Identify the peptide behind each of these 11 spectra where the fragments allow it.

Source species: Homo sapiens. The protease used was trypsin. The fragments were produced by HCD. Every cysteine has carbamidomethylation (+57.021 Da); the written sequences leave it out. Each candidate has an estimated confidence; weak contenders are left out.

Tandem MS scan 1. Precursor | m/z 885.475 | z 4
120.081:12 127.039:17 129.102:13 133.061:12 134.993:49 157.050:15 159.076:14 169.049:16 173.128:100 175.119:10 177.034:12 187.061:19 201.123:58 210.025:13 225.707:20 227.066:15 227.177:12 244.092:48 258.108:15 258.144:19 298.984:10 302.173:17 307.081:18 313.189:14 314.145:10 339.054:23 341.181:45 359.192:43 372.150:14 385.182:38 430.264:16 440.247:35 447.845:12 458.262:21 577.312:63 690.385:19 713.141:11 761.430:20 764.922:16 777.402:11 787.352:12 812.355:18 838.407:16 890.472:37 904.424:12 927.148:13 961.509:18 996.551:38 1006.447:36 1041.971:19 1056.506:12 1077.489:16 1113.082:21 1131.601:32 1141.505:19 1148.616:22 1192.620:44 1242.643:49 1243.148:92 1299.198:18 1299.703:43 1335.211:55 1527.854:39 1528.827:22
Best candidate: SLTGVVNAQALTSAFSPHTKPWIGLAEALGTLMR picked at isotope +1 (65%); else SLTGVVN[Deamidated]AQALTSAFSPHTKPWIGLAEALGTLMR (15%); else SLTGVVNAQ[Deamidated]ALTSAFSPHTKPWIGLAEALGTLMR (10%)
Matched peaks (first sequence):
ion	m/z
y(1)	175.12
y(5)	577.31
y(6)	690.39
y(7)	761.43
y(8)	890.47
y(9)	961.51
y(11)	1131.60
y(14)	1527.85
y(20)^2	1113.08
y(21)^2	1148.62
y(23)^2	1242.64
y(24)^2	1299.20
b(2)	201.12
b(3)	302.17
b(4)	359.19
b(5)	458.26
b(4)-H2O	341.18
b(5)-H2O	440.25
a(2)	173.13
a(5)	430.26
int(TG)	159.08
int(TGV)	258.14
int(VVN)	313.19
int(NAQ)	314.15
int(NAQA)	385.18
immonium F	120.08
y(23)^2+i	1243.15
y(24)^2+i	1299.70

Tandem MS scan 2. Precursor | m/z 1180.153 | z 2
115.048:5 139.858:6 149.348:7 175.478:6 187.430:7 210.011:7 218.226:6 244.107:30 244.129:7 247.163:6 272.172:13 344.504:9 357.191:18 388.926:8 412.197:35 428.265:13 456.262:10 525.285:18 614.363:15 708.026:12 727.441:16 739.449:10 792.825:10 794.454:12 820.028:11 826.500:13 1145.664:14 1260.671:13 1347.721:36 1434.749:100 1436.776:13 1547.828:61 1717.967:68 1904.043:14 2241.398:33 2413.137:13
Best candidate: WGIVSVGLISSDFTAVLQTLPR (99%)
Matched peaks:
ion	m/z
y(2)	272.17
y(5)	614.36
y(6)	727.44
y(7)	826.50
y(10)	1145.66
y(11)	1260.67
y(12)	1347.72
y(13)	1434.75
y(14)	1547.83
y(16)	1717.97
y(18)	1904.04
b(2)	244.11
b(3)	357.19
b(4)	456.26
b(5)-H2O	525.29
b(8)-H2O	794.45
a(4)	428.27
int(SVG)	244.13

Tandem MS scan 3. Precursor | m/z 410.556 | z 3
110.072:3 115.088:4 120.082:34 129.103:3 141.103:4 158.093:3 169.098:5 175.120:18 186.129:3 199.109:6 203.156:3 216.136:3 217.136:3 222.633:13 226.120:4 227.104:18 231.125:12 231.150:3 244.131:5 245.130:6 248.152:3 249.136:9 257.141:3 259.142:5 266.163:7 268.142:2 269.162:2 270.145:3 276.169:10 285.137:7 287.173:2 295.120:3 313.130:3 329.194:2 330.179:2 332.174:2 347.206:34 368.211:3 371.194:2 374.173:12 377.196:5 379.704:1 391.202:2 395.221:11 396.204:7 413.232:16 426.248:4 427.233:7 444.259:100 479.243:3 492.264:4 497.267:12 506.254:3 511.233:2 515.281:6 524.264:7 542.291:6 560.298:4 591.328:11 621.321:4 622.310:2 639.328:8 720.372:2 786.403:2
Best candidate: KHFPEFPATR (99%)
Matched peaks:
ion	m/z
y(1)	175.12
y(2)	276.17
y(3)	347.21
y(4)	444.26
y(4)^2	222.63
y(5)	591.33
y(6)	720.37
b(2)	266.16
b(3)	413.23
b(5)	639.33
b(6)	786.40
y(1)-NH3	158.09
y(2)-NH3	259.14
y(3)-H2O	329.19
y(3)-NH3	330.18
y(4)-H2O	426.25
y(4)-NH3	427.23
b(2)-H2O	248.15
b(2)-NH3	249.14
b(3)-H2O	395.22
b(3)-NH3	396.20
b(5)-H2O	621.32
int(PA-CO)	141.10
int(PA)	169.10
int(PE-CO)	199.11
int(FP-CO)	217.14
int(PE)	227.10
int(FP)	245.13
int(HF-CO)	257.14
int(PAT)	270.15
int(HF)	285.14
int(FPE)	374.17
int(HFPE)	511.23
immonium H	110.07
immonium F	120.08

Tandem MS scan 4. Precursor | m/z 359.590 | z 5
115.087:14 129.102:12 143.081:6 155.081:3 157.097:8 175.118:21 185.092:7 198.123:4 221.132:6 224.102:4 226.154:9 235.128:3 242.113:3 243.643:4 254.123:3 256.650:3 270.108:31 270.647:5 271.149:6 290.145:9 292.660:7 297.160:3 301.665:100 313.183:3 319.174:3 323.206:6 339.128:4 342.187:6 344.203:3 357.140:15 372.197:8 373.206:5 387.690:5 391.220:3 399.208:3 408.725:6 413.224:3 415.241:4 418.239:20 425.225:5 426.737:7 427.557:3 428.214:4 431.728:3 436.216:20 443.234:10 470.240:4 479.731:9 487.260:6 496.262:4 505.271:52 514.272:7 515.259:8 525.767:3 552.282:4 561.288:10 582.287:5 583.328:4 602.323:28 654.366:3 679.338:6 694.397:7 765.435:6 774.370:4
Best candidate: AANRTPPKSPGDPSKDR (99%)
Matched peaks:
ion	m/z
y(1)	175.12
y(2)	290.15
y(3)	418.24
y(4)	505.27
y(5)	602.32
y(5)^2	301.67
y(7)	774.37
y(7)^2	387.69
y(8)^2	436.22
y(9)^2	479.73
y(12)^3	427.56
b(2)	143.08
b(4)	413.22
b(5)	514.27
y(4)-H2O	487.26
y(5)-H2O^2	292.66
b(5)-H2O	496.26
b(6)-H2O^2	297.16
a(2)	115.09
int(PG)	155.08
int(SP-CO)	157.10
int(SP)	185.09
int(SPG-H2O)	224.10
int(PK)	226.15
int(SPG)	242.11
int(PGD)	270.11
int(NR)	271.15
int(PKS)	313.18
int(PPK)	323.21
int(ANR)	342.19
int(SPGD)	357.14
int(NRT)	372.20
int(DPSK)	428.21
int(ANRT)	443.23
int(PKSPGD)	582.29

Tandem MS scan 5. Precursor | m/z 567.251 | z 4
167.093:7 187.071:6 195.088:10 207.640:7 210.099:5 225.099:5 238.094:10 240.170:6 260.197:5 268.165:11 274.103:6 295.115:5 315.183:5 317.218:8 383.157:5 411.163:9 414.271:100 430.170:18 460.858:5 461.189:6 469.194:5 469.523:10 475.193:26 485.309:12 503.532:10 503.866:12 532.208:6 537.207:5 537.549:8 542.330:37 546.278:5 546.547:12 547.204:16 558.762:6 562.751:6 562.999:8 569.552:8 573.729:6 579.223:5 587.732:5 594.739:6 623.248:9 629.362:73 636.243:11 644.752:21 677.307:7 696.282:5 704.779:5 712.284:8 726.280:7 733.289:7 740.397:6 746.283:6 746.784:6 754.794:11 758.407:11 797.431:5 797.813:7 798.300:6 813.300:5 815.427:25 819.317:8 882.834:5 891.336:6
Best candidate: [Carbamyl]-GHGHDHEHSHGGYGESGAPGIK (99%)
Matched peaks:
ion	m/z
y(2)	260.20
y(3)	317.22
y(4)	414.27
y(4)^2	207.64
y(5)	485.31
y(6)	542.33
y(7)	629.36
y(7)^2	315.18
y(8)	758.41
y(9)	815.43
b(2)	238.09
b(3)	295.12
b(5)	547.20
b(5)^2	274.10
b(7)	813.30
b(10)^2	587.73
b(11)^3	411.16
b(12)^2	644.75
b(12)^3	430.17
b(13)^2	726.28
b(14)^2	754.79
b(14)^3	503.53
b(15)^2	819.32
b(15)^3	546.55
b(17)^2	891.34
y(8)-H2O	740.40
a(2)	210.10
precursor-H2O^4	562.75
precursor-NH3^4	563.00
int(HG-CO)	167.09
int(GE)	187.07
int(HG)	195.09
int(HS)	225.10
int(PGI)	268.17
b(14)^3+i	503.87

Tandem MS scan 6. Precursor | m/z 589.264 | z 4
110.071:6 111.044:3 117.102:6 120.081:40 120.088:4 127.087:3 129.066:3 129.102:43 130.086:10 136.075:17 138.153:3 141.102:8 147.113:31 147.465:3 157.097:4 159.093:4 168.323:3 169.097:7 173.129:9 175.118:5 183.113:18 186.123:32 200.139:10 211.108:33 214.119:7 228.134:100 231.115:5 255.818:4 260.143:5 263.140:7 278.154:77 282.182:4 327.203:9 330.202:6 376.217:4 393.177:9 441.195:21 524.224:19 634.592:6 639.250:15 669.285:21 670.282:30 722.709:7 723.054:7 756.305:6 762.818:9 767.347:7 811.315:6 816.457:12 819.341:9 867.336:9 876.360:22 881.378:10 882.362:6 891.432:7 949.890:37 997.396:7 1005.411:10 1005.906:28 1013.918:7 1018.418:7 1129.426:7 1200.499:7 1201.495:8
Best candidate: INVQFNNGEHGFDNKDMDMK picked at isotope +1 (90%)
Matched peaks:
ion	m/z
y(1)	147.11
y(2)	278.15
y(3)	393.18
y(4)	524.22
y(5)	639.25
y(6)	767.35
y(7)	881.38
y(7)^2	441.20
y(10)	1200.50
y(11)^2	669.29
y(14)^2	819.34
y(15)^2	876.36
y(16)^2	949.89
y(17)^2	1013.92
b(2)	228.13
b(3)	327.20
y(1)-H2O	129.10
y(1)-NH3	130.09
y(2)-H2O	260.14
y(17)-NH3^2	1005.41
b(2)-NH3	211.11
a(2)	200.14
int(NV-CO)	186.12
int(NV)	214.12
immonium H	110.07
immonium F	120.08
y(17)-NH3^2+i	1005.91
y(10)+i	1201.50

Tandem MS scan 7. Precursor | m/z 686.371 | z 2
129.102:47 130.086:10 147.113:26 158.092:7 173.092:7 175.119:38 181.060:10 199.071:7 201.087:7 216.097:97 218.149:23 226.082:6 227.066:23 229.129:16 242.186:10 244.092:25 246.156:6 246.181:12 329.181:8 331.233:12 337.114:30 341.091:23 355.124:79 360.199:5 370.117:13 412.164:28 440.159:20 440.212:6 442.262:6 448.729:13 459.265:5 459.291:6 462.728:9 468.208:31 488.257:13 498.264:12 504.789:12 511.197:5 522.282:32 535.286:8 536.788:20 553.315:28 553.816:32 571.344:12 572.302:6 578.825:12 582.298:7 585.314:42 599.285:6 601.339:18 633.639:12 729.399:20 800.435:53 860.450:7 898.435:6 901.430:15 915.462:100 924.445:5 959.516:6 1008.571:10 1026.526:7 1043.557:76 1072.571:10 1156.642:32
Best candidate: SQIKDAQLQNAR (99%)
Matched peaks:
ion	m/z
y(1)	175.12
y(2)	246.16
y(3)	360.20
y(4)	488.26
y(5)	601.34
y(6)	729.40
y(7)	800.44
y(8)	915.46
y(9)	1043.56
y(9)^2	522.28
y(10)	1156.64
y(10)^2	578.83
b(2)	216.10
b(3)	329.18
b(5)	572.30
y(1)-NH3	158.09
y(2)-NH3	229.13
y(8)-NH3	898.44
y(9)-NH3	1026.53
b(2)-NH3	199.07
b(9)-NH3^2	498.26
int(IK)	242.19

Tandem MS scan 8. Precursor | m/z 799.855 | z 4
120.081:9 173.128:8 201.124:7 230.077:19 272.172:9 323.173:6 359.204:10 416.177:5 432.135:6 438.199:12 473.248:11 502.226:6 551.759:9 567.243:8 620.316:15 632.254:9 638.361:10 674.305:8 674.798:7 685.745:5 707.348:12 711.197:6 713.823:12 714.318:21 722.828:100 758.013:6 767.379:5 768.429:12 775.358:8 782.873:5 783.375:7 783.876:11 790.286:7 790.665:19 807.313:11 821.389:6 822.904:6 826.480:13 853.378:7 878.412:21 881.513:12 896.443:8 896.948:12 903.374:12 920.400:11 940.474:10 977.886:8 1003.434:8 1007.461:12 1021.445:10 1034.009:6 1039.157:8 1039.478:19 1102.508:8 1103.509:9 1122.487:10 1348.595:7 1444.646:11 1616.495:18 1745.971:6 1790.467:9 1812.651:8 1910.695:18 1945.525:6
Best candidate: DNSDFDLLTVSETAN[Deamidated]EPPQDEGNSFNSPR (55%); else DNSDFDLLTVSETANEPPQDEGNSFNSPR picked at isotope +1 (45%)
The 1 Da shift has two readings: isotope or deamidation.
Matched peaks (first sequence):
ion	m/z
y(2)	272.17
y(3)	359.20
y(4)	473.25
y(5)	620.32
y(6)	707.35
y(7)	821.39
y(8)	878.41
y(9)	1007.46
y(10)	1122.49
y(12)^2	674.31
y(13)	1444.65
y(13)^2	722.83
b(2)	230.08
b(4)	432.14
b(7)	807.31
b(8)	920.40
b(9)	1021.45
y(13)-H2O^2	713.82
y(13)-NH3^2	714.32
b(7)-NH3	790.29
b(8)-NH3	903.37
b(9)-H2O	1003.43
b(10)-H2O	1102.51
int(TV-CO)	173.13
int(TV)	201.12
int(PPQ)	323.17
int(PPQD)	438.20
int(PPQDE)	567.24
immonium F	120.08
b(10)-H2O+i	1103.51

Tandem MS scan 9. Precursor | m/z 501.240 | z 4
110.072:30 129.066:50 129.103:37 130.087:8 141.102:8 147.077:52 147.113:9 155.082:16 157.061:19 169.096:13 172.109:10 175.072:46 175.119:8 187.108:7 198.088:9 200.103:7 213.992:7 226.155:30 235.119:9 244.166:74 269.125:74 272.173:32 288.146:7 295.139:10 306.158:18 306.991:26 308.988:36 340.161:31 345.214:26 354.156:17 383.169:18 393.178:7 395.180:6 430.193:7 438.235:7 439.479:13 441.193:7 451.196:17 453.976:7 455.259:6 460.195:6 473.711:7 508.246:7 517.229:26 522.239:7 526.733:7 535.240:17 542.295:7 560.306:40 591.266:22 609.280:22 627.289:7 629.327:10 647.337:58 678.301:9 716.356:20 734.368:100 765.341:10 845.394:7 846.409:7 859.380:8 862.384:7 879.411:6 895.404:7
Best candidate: SSSSFHPAPGNAQSSSQTPK (90%)
Matched peaks:
ion	m/z
y(1)	147.11
y(2)	244.17
y(3)	345.21
y(5)	560.31
y(6)	647.34
y(7)	734.37
b(2)	175.07
b(11)^2	535.24
b(14)^2	678.30
b(16)^2	765.34
y(1)-H2O	129.10
y(1)-NH3	130.09
y(2)-H2O	226.16
y(4)-H2O	455.26
y(5)-H2O	542.30
y(6)-H2O	629.33
y(7)-H2O	716.36
y(8)-NH3	845.39
b(2)-H2O	157.06
a(2)	147.08
int(PA-CO)	141.10
int(PG)	155.08
int(PA)	169.10
int(AQ-CO)	172.11
int(AQ)	200.10
int(HP)	235.12
int(PGN)	269.13
int(HPA)	306.16
int(APGN)	340.16
immonium H	110.07

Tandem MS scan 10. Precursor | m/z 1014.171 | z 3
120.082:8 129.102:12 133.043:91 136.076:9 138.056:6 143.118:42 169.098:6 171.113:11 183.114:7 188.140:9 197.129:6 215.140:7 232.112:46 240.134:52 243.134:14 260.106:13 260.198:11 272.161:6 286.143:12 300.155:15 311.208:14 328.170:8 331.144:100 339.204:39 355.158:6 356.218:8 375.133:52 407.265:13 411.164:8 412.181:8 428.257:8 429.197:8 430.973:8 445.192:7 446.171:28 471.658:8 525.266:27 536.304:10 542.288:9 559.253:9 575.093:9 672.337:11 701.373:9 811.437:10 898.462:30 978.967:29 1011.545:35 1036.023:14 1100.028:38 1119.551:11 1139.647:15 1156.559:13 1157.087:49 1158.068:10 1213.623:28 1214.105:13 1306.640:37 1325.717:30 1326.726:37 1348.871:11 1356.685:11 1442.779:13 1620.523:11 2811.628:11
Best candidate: GLCVDALIELSDENADWKLSFQEFLK (99%)
Matched peaks:
ion	m/z
y(2)	260.20
y(3)	407.27
y(4)	536.30
y(6)	811.44
y(7)	898.46
y(8)	1011.55
y(9)	1139.65
y(10)	1325.72
y(16)^2	978.97
y(18)^2	1100.03
y(19)^2	1156.56
b(2)	171.11
b(3)	331.14
y(1)-H2O	129.10
a(2)	143.12
int(DAL)	300.16
int(LIE)	356.22
int(CVD)	375.13
int(ELSD)	445.19
int(CVDA)	446.17
immonium F	120.08
immonium C(cam)	133.04
y(10)+i	1326.73

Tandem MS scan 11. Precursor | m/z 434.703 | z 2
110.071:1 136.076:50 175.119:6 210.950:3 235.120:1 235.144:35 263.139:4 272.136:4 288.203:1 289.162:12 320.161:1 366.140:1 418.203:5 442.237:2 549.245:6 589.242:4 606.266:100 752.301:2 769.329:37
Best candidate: VYGMENR (99%)
Matched peaks:
ion	m/z
y(1)	175.12
y(2)	289.16
y(3)	418.20
y(4)	549.25
y(5)	606.27
y(6)	769.33
b(2)	263.14
b(3)	320.16
y(2)-NH3	272.14
y(5)-NH3	589.24
y(6)-NH3	752.30
a(2)	235.14
immonium Y	136.08